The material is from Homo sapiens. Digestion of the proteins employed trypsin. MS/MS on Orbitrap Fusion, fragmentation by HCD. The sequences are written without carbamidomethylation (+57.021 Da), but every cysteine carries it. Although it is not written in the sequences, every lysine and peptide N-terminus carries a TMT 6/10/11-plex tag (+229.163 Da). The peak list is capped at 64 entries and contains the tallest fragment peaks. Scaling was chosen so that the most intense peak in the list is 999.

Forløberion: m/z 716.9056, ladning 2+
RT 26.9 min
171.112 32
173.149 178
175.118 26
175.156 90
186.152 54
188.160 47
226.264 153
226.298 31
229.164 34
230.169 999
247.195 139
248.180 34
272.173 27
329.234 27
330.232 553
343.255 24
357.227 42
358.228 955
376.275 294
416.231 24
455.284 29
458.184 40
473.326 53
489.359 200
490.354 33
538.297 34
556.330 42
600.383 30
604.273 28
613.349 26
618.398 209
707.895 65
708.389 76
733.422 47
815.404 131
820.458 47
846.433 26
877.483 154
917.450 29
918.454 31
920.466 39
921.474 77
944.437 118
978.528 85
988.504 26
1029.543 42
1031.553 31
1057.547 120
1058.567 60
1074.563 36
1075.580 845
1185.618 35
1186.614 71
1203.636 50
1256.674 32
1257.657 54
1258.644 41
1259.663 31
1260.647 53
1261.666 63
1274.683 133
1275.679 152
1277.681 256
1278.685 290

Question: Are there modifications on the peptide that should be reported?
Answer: No modifications to list.

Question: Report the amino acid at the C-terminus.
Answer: Lysine (K)

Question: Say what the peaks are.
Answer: 376.275 y1 +K, 489.359 y2 +L, 618.398 y3 +E, 733.422 y4 +D, 820.458 y5 +S, 877.483 y6 +G, 978.528 y7 +T, 1075.580 y8 +P, 538.297 y8^2, 358.228 b1 +Q, 455.284 b2 +P, 556.330 b3 +T, 613.349 b4 +G, 815.404 b6 +SD, 944.437 b7 +E, 1057.547 b8 +L, 600.383 y3-18, 1058.567 y8-17, 330.232 a1, 1029.543 a8, 707.895 precursor-18^2, 708.389 precursor-17^2, 458.184 internal PTGSD, 230.169 intact tag

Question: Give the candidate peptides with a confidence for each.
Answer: QPTGSDELK
Assignment confidence: 0.99

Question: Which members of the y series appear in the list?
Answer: y1, y2, y3, y4, y5, y6, y7 and y8.

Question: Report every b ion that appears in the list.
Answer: b1, b2, b3, b4, b6, b7 and b8.